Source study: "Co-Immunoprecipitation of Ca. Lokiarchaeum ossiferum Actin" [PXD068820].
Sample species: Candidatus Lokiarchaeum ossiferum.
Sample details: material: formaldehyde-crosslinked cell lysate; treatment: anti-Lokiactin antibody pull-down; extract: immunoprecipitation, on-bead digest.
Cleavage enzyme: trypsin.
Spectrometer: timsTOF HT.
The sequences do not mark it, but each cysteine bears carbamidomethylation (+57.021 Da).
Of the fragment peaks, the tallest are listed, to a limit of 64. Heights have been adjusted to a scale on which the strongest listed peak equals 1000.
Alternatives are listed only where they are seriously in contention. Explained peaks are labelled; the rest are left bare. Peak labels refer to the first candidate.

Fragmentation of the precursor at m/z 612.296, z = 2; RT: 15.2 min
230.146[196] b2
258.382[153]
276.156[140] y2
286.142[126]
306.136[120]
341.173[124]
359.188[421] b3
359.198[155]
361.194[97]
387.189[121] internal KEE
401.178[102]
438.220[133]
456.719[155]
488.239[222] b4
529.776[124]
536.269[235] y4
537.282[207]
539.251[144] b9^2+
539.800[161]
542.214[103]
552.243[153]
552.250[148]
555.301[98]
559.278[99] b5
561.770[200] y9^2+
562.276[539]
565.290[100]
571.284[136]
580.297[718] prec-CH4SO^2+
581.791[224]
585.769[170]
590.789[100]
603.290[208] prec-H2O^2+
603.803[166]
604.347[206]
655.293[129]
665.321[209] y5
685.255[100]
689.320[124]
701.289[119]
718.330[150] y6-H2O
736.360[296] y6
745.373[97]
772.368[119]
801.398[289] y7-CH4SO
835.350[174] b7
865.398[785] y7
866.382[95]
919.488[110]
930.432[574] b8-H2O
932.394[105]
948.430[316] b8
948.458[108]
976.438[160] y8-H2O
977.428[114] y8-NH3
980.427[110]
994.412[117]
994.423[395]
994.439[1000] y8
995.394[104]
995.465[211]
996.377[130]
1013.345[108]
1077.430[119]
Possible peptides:
- TKEEAEM[Oxidation]LEK (confident, 99%)
Modifications: oxidation on M7
Cleavages seen: 9 of 9
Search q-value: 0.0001
Source protein: Tetratricopeptide repeat protein (NEF87_004034, A0ABY6HYW2)
Taxon: Candidatus Lokiarchaeum